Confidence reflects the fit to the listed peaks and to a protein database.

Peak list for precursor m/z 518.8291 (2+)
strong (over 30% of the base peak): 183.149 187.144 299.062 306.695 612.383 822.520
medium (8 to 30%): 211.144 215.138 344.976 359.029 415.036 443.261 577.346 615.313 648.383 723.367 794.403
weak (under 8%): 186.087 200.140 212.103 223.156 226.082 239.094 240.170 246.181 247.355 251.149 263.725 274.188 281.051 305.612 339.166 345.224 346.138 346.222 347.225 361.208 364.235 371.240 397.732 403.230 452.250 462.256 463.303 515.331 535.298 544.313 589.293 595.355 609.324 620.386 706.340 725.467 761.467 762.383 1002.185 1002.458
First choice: TIPLPGILGR [firm, 99%]
Modifications: none; Intensity explained: 54%; Backbone bonds with an ion: 5 of 9; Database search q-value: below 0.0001; Protein: Glutamate synthase, small subunit, putative (CT0282, Q8KFP0); Protein's organism: Chlorobaculum tepidum; Observed mass: 1035.644 Da; Order not fixed by the main ion series: T1-I2, G6-I7, L8-R10
Fragment matches: int(IP-CO) = 183.149, a2 = 187.144, int(IP) = 211.144, b2 = 215.138, y6(2+) = 306.695, y3 = 345.224, y5 = 515.331, y6-NH3 = 595.355, y6 = 612.383, y7 = 725.467, y8 = 822.520
Probable second peptide in the scan: HIIVGGAIANFTDVK, 3+, precursor 518.96. Ions: y2 = 246.181, b2 = 251.149, y3 = 361.208, b3 = 364.235, y4 = 462.256, b4 = 463.303, b6 = 577.346, y5 = 609.324, b7 = 648.383, y6 = 723.367, b8 = 761.467, y7 = 794.403

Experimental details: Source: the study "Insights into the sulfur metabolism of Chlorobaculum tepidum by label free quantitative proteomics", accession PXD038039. This sample is of Chlorobaculum tepidum TLS origin. Conditions of this sample: material: whole cell lysate; time: 40 hours post incubation. Cleavage enzyme: trypsin. The experiment used HCD for fragmentation.